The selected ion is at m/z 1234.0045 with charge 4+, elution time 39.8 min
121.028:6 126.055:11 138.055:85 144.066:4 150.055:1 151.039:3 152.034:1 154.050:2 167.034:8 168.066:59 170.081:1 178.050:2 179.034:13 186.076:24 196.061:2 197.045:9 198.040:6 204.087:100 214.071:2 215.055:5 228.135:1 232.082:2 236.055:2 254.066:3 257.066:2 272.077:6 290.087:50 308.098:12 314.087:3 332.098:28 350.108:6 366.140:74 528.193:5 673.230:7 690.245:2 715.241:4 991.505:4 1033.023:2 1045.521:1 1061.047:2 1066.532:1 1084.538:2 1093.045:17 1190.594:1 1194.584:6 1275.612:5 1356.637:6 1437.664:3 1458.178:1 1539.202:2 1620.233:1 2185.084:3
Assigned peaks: none made
Putative peptide: unknown

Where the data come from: Species: Mus musculus. Conditions of this sample: material: blood plasma. The digest was prepared with trypsin. Dissociation method: HCD.